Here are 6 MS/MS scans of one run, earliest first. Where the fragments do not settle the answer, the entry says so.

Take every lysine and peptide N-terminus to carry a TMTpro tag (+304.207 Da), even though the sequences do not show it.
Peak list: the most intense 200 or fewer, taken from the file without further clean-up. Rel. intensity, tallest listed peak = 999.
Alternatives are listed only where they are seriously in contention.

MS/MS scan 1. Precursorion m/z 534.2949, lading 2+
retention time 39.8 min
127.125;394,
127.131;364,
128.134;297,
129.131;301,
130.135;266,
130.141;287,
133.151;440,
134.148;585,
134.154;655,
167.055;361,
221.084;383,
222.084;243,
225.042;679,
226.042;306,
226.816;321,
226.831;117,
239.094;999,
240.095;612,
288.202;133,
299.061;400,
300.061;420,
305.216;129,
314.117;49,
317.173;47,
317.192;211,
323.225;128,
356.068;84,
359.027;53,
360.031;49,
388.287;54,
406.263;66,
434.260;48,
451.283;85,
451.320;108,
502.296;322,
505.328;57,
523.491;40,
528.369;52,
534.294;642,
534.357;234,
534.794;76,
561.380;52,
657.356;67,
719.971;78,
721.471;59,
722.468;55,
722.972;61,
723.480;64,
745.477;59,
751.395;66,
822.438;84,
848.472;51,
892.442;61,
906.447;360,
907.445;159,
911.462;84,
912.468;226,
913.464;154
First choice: TVMDAAR 0.45
Fragment ions: 317.192 (y3), 406.263 (b1), 505.328 (b2), 751.395 (b4), 822.438 (b5), 534.294 (prec²⁺), 305.216 (tag ion), 127.125 (reporter ion), 127.131 (reporter ion), 128.134 (reporter ion), 129.131 (reporter ion), 130.135 (reporter ion), 130.141 (reporter ion), 133.151 (reporter ion), 134.148 (reporter ion), 134.154 (reporter ion), 534.794 (prec²⁺ isotope)

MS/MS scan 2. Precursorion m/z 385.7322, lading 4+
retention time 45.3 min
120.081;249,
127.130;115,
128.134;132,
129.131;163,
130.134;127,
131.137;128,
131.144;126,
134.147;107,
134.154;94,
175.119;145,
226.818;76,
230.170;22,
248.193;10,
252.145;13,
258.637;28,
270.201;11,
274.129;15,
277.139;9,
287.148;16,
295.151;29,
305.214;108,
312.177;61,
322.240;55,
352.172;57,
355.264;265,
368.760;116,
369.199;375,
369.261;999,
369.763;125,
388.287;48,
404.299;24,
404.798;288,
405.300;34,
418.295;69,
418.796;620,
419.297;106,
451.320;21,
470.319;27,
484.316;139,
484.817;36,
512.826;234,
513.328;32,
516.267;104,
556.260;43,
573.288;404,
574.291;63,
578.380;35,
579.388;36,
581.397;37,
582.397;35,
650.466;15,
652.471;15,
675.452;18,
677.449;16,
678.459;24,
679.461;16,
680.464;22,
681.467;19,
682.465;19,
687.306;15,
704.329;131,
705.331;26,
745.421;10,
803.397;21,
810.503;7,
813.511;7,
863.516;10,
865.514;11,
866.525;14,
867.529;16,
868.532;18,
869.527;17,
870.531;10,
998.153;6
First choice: KVMGFGHR 0.99
Fragment ions: 175.119 (y1), 312.177 (y2), 369.199 (y3), 516.267 (y4), 258.637 (y4²⁺), 573.288 (y5), 287.148 (y5²⁺), 704.329 (y6), 803.397 (y7), 369.261 (b1²⁺), 418.796 (b2²⁺), 484.316 (b3²⁺), 512.826 (b4²⁺), 295.151 (y2-NH3), 352.172 (y3-NH3), 556.260 (y5-NH3), 687.306 (y6-NH3), 120.081 (imm(F)), 305.214 (tag ion), 127.130 (reporter ion), 128.134 (reporter ion), 129.131 (reporter ion), 130.134 (reporter ion), 131.137 (reporter ion), 131.144 (reporter ion), 134.147 (reporter ion), 134.154 (reporter ion), 369.763 (b1²⁺ isotope), 419.297 (b2²⁺ isotope), 484.817 (b3²⁺ isotope), 513.328 (b4²⁺ isotope), 574.291 (y5 isotope), 705.331 (y6 isotope)

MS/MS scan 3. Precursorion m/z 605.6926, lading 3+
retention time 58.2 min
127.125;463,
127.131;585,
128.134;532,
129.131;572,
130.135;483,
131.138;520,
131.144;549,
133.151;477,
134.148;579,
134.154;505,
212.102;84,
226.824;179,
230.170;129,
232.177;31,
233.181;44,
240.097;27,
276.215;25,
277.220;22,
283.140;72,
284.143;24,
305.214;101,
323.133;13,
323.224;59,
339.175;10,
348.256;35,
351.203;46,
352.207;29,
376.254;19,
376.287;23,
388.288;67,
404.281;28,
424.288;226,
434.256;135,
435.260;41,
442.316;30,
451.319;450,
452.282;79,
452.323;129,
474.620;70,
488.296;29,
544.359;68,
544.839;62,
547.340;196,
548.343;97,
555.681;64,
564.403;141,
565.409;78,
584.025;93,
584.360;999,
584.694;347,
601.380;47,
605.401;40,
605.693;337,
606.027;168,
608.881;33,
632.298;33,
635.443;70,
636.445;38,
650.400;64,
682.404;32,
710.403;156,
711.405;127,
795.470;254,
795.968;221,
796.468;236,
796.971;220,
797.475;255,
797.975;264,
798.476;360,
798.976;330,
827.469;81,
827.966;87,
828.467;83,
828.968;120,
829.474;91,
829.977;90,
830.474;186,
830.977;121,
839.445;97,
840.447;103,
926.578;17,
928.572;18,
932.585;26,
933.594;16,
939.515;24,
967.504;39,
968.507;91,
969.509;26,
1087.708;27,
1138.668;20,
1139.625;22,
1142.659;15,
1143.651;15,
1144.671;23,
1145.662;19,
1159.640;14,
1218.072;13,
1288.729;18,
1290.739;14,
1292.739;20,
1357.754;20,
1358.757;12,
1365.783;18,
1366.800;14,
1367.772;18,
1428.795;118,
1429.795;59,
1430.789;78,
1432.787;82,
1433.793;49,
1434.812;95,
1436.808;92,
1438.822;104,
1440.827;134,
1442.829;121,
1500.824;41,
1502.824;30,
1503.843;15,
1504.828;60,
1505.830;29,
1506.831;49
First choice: FM(+15.99)EGFKK 0.90
Fragment ions: 451.319 (y1), 442.316 (y2²⁺), 1087.708 (y4), 544.359 (y4²⁺), 608.881 (y5²⁺), 682.404 (y6²⁺), 452.282 (b1), 650.400 (y6-CH4SO²⁺), 424.288 (a1), 584.360 (prec-CH4SO³⁺), 605.693 (prec³⁺), 305.214 (tag ion), 127.125 (reporter ion), 127.131 (reporter ion), 128.134 (reporter ion), 129.131 (reporter ion), 130.135 (reporter ion), 131.138 (reporter ion), 131.144 (reporter ion), 133.151 (reporter ion), 134.148 (reporter ion), 134.154 (reporter ion), 452.323 (y1 isotope), 584.694 (prec-CH4SO³⁺ isotope), 606.027 (prec³⁺ isotope)

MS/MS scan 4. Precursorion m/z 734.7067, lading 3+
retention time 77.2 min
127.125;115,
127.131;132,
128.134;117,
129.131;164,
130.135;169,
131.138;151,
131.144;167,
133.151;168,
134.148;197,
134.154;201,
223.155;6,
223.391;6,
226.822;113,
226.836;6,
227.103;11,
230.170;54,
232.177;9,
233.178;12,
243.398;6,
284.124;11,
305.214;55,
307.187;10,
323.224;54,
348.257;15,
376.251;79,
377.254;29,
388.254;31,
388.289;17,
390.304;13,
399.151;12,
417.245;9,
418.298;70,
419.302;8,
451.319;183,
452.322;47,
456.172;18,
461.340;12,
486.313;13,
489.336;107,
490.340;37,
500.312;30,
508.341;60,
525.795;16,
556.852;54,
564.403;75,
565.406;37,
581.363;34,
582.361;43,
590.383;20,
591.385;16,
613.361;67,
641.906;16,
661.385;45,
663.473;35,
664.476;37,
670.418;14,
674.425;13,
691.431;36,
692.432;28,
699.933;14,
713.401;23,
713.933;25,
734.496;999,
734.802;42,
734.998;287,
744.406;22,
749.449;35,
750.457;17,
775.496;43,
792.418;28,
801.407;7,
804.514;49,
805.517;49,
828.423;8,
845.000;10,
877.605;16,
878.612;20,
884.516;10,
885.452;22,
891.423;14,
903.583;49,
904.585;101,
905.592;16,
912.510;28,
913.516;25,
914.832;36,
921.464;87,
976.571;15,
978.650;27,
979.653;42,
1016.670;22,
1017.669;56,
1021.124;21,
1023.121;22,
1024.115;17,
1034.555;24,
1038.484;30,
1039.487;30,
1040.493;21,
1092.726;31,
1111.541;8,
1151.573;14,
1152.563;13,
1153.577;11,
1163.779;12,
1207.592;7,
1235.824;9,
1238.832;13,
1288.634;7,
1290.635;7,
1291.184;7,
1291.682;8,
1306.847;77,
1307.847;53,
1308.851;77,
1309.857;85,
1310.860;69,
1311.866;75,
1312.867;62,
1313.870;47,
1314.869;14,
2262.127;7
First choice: LENMEIGPEGDMMK 0.99
Fragment ions: 451.319 (y1), 582.361 (y2), 713.401 (y3), 828.423 (y4), 885.452 (y5), 1111.541 (y7), 418.298 (b1), 661.385 (b3), 792.418 (b4), 921.464 (b5), 1034.555 (b6), 390.304 (a1), 305.214 (tag ion), 127.125 (reporter ion), 127.131 (reporter ion), 128.134 (reporter ion), 129.131 (reporter ion), 130.135 (reporter ion), 131.138 (reporter ion), 131.144 (reporter ion), 133.151 (reporter ion), 134.148 (reporter ion), 134.154 (reporter ion), 419.302 (b1 isotope), 452.322 (y1 isotope)
Probable co-eluting peptide: AITTLVIK, 2+, precursor 733.99. Ions: 489.336 (b2), 564.403 (y2), 590.383 (b3), 663.473 (y3), 691.431 (b4), 804.514 (b5), 877.605 (y5), 903.583 (b6), 978.650 (y6), 1016.670 (b7)

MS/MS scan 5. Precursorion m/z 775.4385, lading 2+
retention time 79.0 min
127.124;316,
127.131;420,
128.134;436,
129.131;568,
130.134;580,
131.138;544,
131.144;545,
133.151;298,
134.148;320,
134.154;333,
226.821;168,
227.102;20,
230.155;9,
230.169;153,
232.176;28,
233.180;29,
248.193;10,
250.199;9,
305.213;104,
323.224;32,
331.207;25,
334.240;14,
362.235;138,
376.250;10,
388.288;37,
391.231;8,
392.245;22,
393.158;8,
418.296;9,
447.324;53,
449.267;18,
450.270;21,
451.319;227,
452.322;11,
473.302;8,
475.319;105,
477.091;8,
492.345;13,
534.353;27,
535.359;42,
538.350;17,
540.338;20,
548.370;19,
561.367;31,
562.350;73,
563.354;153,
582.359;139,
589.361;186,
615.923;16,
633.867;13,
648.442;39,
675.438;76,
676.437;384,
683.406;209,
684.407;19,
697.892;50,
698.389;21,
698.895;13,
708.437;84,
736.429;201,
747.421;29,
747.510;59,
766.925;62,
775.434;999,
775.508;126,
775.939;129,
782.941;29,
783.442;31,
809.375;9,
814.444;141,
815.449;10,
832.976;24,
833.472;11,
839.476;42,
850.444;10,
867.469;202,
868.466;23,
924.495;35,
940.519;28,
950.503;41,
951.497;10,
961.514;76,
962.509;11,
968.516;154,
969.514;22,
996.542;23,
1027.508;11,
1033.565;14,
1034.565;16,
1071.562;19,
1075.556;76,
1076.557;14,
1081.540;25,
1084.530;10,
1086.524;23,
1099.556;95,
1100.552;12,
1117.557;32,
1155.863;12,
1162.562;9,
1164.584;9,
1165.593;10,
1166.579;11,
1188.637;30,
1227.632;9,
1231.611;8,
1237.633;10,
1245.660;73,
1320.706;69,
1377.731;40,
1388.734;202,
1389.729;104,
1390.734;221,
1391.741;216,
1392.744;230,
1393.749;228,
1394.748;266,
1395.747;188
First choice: GLNFMTMK 0.99
Fragment ions: 451.319 (y1), 582.359 (y2), 683.406 (y3), 814.444 (y4), 961.514 (y5), 1075.556 (y6), 1188.637 (y7), 362.235 (b1), 475.319 (b2), 589.361 (b3), 736.429 (b4), 867.469 (b5), 968.516 (b6), 1099.556 (b7), 850.444 (b5-NH3), 950.503 (b6-H2O), 1081.540 (b7-H2O), 334.240 (a1), 447.324 (a2), 561.367 (a3), 708.437 (a4), 839.476 (a5), 940.519 (a6), 1071.562 (a7), 766.925 (prec-NH3²⁺), 775.434 (prec²⁺), 393.158 (int NFM), 305.213 (tag ion), 127.124 (reporter ion), 127.131 (reporter ion), 128.134 (reporter ion), 129.131 (reporter ion), 130.134 (reporter ion), 131.138 (reporter ion), 131.144 (reporter ion), 133.151 (reporter ion), 134.148 (reporter ion), 134.154 (reporter ion), 452.322 (y1 isotope), 684.407 (y3 isotope), 775.939 (prec²⁺ isotope), 815.449 (y4 isotope), 868.466 (b5 isotope), 962.509 (y5 isotope), 969.514 (b6 isotope), 1076.557 (y6 isotope), 1100.552 (b7 isotope)

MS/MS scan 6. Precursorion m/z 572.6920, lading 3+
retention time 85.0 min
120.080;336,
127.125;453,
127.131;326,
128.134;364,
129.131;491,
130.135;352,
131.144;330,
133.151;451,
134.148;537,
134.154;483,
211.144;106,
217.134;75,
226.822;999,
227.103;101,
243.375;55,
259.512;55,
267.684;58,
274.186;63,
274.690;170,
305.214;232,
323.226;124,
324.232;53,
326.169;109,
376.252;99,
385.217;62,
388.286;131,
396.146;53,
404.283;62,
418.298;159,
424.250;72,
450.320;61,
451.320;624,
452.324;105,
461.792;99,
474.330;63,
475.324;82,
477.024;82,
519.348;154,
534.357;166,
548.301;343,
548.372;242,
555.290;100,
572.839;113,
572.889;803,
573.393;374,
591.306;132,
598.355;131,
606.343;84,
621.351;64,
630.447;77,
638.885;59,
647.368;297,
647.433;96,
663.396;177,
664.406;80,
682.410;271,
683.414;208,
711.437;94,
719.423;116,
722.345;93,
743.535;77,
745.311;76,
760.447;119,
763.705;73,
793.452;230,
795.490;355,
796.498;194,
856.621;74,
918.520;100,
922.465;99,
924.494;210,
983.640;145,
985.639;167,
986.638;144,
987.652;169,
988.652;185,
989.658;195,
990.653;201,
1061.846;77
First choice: ITYLPIIM(+15.99)K 0.99
Fragment ions: 451.320 (y1), 598.355 (y2), 711.437 (y3), 418.298 (b1), 519.348 (b2), 682.410 (b3), 795.490 (b4), 534.357 (y2-CH4SO), 305.214 (tag ion), 127.125 (reporter ion), 127.131 (reporter ion), 128.134 (reporter ion), 129.131 (reporter ion), 130.135 (reporter ion), 131.144 (reporter ion), 133.151 (reporter ion), 134.148 (reporter ion), 134.154 (reporter ion), 452.324 (y1 isotope), 683.414 (b3 isotope), 796.498 (b4 isotope)

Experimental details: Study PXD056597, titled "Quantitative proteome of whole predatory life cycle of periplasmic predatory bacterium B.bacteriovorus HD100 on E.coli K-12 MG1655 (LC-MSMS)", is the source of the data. The analysed material came from Bdellovibrio bacteriovorus HD100. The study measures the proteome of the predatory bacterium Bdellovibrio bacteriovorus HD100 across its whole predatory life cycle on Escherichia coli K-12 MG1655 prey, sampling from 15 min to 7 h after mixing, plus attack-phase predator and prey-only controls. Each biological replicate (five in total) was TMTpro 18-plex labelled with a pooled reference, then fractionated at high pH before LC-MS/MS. Recorded for this sample: strain: HD100 and K-12 MG1655; material: cell pellet; genotype: wild type; medium: Ca/HEPES buffer. Proteins were digested with trypsin. Spectra from Orbitrap Fusion Lumos.